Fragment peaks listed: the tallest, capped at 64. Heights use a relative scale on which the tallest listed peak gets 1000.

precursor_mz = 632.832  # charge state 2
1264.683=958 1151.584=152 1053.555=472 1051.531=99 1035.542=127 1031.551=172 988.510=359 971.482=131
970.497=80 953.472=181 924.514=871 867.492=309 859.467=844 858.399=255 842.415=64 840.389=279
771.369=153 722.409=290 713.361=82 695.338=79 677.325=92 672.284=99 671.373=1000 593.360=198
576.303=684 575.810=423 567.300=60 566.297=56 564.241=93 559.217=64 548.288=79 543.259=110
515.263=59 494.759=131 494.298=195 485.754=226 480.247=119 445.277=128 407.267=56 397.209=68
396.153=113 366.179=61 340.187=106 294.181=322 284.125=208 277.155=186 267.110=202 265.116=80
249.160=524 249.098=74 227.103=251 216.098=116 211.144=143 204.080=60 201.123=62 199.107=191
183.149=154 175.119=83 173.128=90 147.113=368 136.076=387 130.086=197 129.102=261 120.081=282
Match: LYEHEVSLFK [high, 99%]
Mods: none | Calculated mass: 1263.6499 Da | Bonds covered: 9 of 9 | Protein: CCAAT/enhancer-binding protein zeta (Cebpz, P53569) | Protein's organism: Mus musculus | Neutral mass: 1263.649 Da | Residues the ladder does not order: none
Identified fragments:
m/z 120.081: Imm-F
m/z 129.102: y1-18
m/z 130.086: y1-17
m/z 136.076: Imm-Y
m/z 147.113: y1
m/z 173.128: int. SL-28
m/z 201.123: int. SL
m/z 249.098: int. EH-18
m/z 249.160: a2
m/z 267.110: int. EH
m/z 277.155: b2
m/z 294.181: y2
m/z 366.179: int. HEV
m/z 396.153: int. EHE
m/z 407.267: y3
m/z 485.754: y8-18(2+)
m/z 494.298: y4
m/z 494.759: y8(2+)
m/z 515.263: a4
m/z 543.259: b4
m/z 559.217: int. YEHE
m/z 593.360: y5
m/z 722.409: y6
m/z 771.369: b6
m/z 840.389: b7-18
m/z 858.399: b7
m/z 859.467: y7
m/z 953.472: b8-18
m/z 970.497: y8-18
m/z 971.482: b8
m/z 988.510: y8
m/z 1151.584: y9

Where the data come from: Organism of origin: Mus musculus. Conditions of this sample: strain: EGFP-SSC cell line; material: spermatogonial stem cell lysate; time: 48 h differentiation co-culture; extract: biotin-streptavidin peptide pull-down, on-bead digest. Peptides were generated by digestion with trypsin. Source instrument: Orbitrap Fusion Lumos. Multiply charged fragments may be listed at their singly charged m/z, since the data were charge-deconvoluted.